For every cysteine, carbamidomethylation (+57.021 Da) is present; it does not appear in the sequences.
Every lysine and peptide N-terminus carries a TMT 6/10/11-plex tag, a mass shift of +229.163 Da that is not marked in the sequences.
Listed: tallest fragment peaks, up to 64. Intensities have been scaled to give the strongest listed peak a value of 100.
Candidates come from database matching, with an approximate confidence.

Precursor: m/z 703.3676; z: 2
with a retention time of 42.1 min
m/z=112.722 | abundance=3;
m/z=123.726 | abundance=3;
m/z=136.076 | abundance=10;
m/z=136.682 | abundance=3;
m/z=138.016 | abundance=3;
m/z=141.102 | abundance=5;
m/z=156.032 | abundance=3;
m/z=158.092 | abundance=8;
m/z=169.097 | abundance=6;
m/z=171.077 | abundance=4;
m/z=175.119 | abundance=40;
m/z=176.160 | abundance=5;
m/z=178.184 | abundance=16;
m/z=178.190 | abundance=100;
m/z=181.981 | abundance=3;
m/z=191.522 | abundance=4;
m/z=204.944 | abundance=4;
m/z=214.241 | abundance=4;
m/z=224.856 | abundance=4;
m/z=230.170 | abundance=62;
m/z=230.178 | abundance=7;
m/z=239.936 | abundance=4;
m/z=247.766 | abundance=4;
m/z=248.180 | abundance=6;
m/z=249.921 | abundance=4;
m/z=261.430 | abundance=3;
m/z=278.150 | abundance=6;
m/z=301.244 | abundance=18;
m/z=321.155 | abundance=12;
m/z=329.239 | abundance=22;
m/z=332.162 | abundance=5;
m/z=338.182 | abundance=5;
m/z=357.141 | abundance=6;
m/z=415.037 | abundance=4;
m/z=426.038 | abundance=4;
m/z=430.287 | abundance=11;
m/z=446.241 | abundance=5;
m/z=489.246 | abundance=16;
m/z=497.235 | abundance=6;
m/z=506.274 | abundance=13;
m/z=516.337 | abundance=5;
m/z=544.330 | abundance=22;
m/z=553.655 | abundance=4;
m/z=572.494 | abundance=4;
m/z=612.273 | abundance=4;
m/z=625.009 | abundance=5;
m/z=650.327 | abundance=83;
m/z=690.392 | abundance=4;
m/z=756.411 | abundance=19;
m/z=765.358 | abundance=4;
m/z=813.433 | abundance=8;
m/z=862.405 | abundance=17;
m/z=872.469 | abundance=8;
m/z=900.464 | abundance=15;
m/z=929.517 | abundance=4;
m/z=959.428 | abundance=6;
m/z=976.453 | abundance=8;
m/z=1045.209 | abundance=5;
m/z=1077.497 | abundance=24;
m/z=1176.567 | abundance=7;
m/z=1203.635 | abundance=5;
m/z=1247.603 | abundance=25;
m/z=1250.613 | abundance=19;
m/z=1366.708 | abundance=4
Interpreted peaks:
| m/z | ion |
|---|---|
| 175.119 | y1 +R |
| 338.182 | y2 +Y |
| 506.274 | y4 +PA |
| 650.327 | y6 +GS |
| 765.358 | y7 +D |
| 862.405 | y8 +P |
| 976.453 | y9 +N |
| 1077.497 | y10 +T |
| 329.239 | b1 +V |
| 430.287 | b2 +T |
| 544.330 | b3 +N |
| 756.411 | b5 +PD |
| 813.433 | b6 +G |
| 900.464 | b7 +S |
| 158.092 | y1-NH3 |
| 321.155 | y2-NH3 |
| 489.246 | y4-NH3 |
| 959.428 | y9-NH3 |
| 301.244 | a1 |
| 516.337 | a3 |
| 872.469 | a7 |
| 141.102 | internal PA-CO |
| 169.097 | internal PA |
| 332.162 | internal PAY |
| 357.141 | internal PDGS |
| 136.076 | immonium Y |
| 230.170 | tag ion |
Suggested sequence: VTNPDGSPAYR
Chance of being right: 0.99
Chemical formula: C58[13C]4H97N16[15N]O20 | Monoisotopic mass: 1404.7200 Da | Precursor mass error: +0.4 ppm | Cleavages seen: 9 of 10 | From protein: Complement C3 (C3, P01024) | Species: Homo sapiens | Measured neutral mass: 1404.721 Da

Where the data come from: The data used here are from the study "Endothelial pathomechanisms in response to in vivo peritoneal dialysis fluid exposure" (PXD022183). The sample was obtained from Homo sapiens. Digestion enzyme: trypsin. Recorded with HCD fragmentation (instrument: Q Exactive).